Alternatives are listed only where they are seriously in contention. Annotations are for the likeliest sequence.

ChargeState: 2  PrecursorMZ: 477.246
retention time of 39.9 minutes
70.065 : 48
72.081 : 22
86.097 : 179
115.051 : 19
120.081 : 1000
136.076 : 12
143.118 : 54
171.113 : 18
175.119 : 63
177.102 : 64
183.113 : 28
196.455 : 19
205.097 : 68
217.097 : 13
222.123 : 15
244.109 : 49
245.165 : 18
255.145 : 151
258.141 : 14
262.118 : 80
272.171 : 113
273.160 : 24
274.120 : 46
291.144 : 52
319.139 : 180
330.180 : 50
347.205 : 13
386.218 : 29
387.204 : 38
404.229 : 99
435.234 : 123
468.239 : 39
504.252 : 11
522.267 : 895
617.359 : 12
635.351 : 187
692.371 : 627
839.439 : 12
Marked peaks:
y(1) +R 175.119
y(2) +P 272.171
y(3) +Y 435.234
y(4) +S 522.267
y(5) +I 635.351
y(6) +G 692.371
y(7) +F 839.439
b(2) +GG 115.051
b(3) +F 262.118
b(4) +G 319.139
y(2)-NH3 255.145
y(4)-H2O 504.252
b(3)-H2O 244.109
a(4) 291.144
p-H2O(2+) 468.239
int(GI-CO) 143.118
int(GI) 171.113
int(GF-CO) 177.102
int(GF) 205.097
Imm-P 70.065
Imm-L/I 86.097
Imm-F 120.081
Imm-Y 136.076
Candidates, best first:
* GGFGISYPR | confident
Formula: C44H64N12O12 | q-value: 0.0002 | Protein: Uncharacterized protein (SMACR_01511, A0A8S8ZJU7) | Position in protein: 456-464 | Neutral mass: 952.477 Da | Termini: one end was not made by the enzyme | Stretches of unproven order: none

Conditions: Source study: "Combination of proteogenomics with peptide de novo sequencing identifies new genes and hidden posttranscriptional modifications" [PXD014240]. Sampled organism(s): Sordaria macrospora. The sample: strain: R19027 (wild type); genotype: wild type; genome: PRJNA391581; material: mycelium; time: 7 days; medium: BMM liquid medium; method: trypsin digestion, pH 8. Enzyme used for proteolysis: trypsin.